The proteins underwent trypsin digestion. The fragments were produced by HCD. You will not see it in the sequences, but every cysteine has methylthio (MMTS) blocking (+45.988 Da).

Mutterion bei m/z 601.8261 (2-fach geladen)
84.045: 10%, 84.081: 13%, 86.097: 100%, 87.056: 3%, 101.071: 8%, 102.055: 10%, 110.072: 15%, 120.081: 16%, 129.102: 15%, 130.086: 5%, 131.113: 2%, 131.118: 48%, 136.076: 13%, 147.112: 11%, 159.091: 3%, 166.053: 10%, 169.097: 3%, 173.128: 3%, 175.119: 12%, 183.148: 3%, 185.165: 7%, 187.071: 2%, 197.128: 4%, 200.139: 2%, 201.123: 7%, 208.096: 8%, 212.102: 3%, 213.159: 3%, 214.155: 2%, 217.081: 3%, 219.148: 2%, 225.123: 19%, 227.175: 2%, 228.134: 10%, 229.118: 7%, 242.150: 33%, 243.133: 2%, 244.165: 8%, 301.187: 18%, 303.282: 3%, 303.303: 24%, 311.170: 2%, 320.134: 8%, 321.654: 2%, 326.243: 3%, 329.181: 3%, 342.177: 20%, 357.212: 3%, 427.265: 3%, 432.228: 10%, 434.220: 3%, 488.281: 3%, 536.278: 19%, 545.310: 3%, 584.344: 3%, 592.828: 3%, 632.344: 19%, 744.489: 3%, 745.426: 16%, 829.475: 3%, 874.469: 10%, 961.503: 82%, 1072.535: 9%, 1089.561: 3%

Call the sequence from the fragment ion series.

The precursor has m/z 601.8261 and charge 2+, which gives a neutral mass of 1201.638 Da.

For the y series, read from the C-terminus and start from water plus a proton (19.018):
y1 147.112: +128.094 = K
y2 244.165: +97.053 = P
y3 301.187: +57.022 = G
y4 432.228: +131.041 = M
y5 545.310: +113.082 = L/I
y6 632.344: +87.034 = S
y7 745.426: +113.082 = L/I
y8 874.469: +129.043 = E
y9 961.503: +87.034 = S
y10 1089.561: +128.058 = Q
Last y ion to MH+: 113.08 = L/I

b series, read from the N-terminus, starting from a proton (1.007):
b2 242.150: +241.143 = perhaps L/I + Q (order unknown)
b3 329.181: +87.031 = S

The matching sequence is LQSELSLMGPK, which has a calculated mass of 1201.638 Da. Note that the steps do not separate L from I.

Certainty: very high, 99%
What each peak is: 84.045 is immonium E-H2O; 84.081 is immonium K-NH3; 86.097 is immonium L/I; 101.071 is immonium Q; 102.055 is immonium E; 129.102 is y1-H2O; 130.086 is y1-NH3; 147.112 is y1; 173.128 is int(LS-CO); 201.123 is int(LS); 214.155 is a2; 217.081 is int(SE); 225.123 is b2-NH3; 242.150 is b2; 243.133 is int(EL); 244.165 is y2; 301.187 is y3; 311.170 is b3-H2O; 329.181 is b3; 432.228 is y4; 536.278 is y10-H2O 2+; 545.310 is y5; 632.344 is y6; 745.426 is y7; 874.469 is y8; 961.503 is y9; 1072.535 is y10-NH3; 1089.561 is y10